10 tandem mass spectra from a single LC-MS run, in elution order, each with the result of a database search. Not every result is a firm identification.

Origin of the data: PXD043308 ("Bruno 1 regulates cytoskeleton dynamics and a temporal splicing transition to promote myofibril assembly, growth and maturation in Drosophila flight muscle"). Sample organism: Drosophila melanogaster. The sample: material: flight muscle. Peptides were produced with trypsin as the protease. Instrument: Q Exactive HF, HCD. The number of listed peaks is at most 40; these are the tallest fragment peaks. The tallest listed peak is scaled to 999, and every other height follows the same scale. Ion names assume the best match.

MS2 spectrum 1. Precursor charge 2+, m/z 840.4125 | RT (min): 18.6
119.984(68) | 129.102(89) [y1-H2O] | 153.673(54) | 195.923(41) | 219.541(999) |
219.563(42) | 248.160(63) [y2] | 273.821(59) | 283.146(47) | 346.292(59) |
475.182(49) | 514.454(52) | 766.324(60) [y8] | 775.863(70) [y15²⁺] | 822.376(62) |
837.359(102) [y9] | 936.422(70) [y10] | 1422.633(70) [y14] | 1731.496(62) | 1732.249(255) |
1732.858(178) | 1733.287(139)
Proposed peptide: KKEEEVVASGSGDDTK with an M+1 precursor
Confidence in the match: highly likely, 90%
Runners-up: none close

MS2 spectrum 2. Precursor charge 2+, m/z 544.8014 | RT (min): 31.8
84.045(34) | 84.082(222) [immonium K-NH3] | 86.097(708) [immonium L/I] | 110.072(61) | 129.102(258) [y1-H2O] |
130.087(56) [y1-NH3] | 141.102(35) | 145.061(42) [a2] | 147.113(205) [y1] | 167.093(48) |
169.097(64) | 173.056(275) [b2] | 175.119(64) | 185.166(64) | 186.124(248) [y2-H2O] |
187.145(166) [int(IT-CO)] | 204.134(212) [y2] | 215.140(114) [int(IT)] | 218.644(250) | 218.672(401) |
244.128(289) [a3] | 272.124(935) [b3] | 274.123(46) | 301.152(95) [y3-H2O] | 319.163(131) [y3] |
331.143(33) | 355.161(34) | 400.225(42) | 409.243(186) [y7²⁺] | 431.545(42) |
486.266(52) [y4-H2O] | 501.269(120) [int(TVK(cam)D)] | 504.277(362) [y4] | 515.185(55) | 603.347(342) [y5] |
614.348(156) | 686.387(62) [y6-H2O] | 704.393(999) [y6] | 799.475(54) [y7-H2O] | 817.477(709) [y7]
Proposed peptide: DGVITVK(cam)DGK
Confidence in the match: more likely than not, 75%
Runners-up: another sequence or form - less likely, 25%

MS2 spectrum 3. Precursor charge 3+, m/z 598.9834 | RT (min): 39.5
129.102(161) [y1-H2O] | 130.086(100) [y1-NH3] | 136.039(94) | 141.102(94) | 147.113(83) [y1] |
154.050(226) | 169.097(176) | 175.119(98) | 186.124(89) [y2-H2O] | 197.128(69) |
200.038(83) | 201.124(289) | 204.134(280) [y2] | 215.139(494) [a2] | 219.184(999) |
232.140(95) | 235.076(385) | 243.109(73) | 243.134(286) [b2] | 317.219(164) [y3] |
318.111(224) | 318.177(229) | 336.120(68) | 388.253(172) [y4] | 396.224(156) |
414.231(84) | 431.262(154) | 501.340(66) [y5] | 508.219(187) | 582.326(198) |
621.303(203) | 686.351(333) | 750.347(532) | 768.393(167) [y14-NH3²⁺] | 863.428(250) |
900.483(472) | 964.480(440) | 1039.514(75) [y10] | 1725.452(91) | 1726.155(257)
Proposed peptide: LEQTVK(cam)DNDGHLALGK
Confidence in the match: less likely, 35%
Runners-up: another sequence or form - more likely than not, 65%

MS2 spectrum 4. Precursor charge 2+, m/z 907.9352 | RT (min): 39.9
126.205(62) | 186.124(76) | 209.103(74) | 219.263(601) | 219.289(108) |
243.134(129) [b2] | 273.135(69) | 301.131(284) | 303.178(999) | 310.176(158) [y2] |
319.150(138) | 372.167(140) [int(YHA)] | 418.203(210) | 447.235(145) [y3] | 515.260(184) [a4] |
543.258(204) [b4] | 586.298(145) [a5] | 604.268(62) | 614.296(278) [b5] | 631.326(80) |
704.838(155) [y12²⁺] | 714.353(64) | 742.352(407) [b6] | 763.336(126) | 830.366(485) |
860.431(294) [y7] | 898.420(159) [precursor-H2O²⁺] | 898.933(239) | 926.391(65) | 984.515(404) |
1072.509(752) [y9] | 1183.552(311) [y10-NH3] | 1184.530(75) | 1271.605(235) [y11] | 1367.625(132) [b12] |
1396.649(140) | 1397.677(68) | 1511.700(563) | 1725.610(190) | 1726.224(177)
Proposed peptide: IEYHAQPDGINEHYK with an M+1 precursor
Confidence in the match: almost certain, 99%
Runners-up: none close

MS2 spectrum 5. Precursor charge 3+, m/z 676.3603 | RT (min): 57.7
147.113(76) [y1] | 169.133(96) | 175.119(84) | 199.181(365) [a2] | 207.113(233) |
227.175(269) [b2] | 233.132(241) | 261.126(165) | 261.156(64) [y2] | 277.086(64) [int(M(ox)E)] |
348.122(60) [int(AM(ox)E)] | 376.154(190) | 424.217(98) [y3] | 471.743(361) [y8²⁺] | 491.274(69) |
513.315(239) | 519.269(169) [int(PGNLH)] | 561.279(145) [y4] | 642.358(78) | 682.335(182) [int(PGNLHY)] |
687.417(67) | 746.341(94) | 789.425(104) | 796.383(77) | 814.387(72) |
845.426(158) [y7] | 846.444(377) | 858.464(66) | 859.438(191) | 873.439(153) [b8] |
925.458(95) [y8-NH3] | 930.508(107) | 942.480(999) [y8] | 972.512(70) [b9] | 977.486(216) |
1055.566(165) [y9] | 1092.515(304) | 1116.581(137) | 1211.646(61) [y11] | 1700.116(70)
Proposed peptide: ILIAM(ox)EEGVIPGNLHYNK
Confidence in the match: almost certain, 99%
Runners-up: none close

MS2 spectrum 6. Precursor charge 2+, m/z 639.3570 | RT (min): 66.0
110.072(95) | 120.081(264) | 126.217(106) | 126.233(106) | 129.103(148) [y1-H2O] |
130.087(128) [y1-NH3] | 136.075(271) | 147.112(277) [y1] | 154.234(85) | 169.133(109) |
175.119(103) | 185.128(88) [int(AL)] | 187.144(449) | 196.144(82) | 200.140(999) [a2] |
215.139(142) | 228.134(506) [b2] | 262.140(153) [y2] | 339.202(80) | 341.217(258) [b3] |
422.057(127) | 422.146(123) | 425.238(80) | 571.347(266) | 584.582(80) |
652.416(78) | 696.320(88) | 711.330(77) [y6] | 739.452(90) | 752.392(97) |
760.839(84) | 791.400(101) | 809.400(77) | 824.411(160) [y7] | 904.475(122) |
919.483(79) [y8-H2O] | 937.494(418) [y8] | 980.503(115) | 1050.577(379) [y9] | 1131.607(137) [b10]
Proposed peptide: NLILLQDALDK with a sodium ion in place of a proton (+21.982 Da) (unlocalised)
Confidence in the match: highly likely, 90%
Runners-up: none close

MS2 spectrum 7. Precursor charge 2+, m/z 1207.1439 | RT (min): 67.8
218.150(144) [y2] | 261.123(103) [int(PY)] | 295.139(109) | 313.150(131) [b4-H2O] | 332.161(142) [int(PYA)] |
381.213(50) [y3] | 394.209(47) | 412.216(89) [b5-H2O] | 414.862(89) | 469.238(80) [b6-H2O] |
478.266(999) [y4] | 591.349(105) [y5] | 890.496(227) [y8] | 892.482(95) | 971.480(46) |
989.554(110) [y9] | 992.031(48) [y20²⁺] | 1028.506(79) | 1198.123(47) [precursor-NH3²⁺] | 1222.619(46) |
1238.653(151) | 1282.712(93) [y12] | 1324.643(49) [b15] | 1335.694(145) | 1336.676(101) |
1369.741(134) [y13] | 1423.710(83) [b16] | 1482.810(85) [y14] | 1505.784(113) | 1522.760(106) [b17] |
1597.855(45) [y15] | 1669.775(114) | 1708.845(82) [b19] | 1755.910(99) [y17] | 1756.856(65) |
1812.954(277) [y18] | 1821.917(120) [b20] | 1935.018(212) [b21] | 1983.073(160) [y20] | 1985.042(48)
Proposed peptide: AASTVGLGGTDLSGHVVGELLPYAK with an M+1 precursor
Confidence in the match: almost certain, 99%
Runners-up: none close

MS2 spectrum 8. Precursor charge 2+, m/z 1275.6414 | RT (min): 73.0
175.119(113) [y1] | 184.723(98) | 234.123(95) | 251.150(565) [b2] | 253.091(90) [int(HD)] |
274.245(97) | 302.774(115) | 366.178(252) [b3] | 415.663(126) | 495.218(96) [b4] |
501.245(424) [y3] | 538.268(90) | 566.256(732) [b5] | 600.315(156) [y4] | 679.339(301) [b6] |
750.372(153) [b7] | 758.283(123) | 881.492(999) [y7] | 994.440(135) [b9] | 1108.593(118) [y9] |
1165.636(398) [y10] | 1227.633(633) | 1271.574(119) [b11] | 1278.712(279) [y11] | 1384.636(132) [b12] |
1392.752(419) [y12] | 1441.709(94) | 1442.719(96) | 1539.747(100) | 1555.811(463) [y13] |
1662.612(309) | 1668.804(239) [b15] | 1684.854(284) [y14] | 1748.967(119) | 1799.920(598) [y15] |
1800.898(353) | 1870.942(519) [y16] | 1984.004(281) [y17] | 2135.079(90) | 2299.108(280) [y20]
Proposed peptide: IHDEALADEYNLGNLPALVYYR with an M+1 precursor
Confidence in the match: almost certain, 99%
Runners-up: none close

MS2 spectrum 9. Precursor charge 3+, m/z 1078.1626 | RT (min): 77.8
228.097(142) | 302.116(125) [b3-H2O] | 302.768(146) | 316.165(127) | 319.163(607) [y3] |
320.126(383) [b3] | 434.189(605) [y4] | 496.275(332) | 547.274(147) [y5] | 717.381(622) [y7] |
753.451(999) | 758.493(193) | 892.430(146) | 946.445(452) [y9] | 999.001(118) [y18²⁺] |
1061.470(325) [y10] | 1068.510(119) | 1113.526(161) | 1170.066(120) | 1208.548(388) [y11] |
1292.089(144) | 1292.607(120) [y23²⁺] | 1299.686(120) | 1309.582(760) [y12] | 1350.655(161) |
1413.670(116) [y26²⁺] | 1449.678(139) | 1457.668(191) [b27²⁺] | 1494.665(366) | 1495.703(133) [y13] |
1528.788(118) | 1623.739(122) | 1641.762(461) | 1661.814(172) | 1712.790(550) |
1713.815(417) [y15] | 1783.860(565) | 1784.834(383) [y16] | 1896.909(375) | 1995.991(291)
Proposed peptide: M(ox)ATSGANDEDEVVIAAFK(cm)TFDNDGLIDGDK
Confidence in the match: more likely than not, 75%
Runners-up: another sequence or form - less likely, 25%

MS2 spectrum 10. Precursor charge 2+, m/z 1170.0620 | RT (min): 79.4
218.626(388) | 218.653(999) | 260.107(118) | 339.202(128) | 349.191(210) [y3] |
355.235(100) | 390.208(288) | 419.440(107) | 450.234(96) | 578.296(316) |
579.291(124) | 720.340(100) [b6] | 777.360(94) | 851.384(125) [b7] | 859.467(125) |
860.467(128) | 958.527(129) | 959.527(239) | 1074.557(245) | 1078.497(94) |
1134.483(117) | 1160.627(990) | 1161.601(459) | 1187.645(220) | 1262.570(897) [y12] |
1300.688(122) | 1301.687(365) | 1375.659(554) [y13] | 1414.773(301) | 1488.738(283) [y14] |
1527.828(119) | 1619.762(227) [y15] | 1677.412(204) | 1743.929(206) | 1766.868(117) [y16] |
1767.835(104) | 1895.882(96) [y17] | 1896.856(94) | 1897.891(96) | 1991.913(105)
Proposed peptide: LAMQEFMILPTGATSFTEAMK, carrying a sodium ion in place of a proton (+21.982 Da) at an undetermined site
Confidence in the match: about even, 40%
Runners-up: another sequence or form - about even, 60%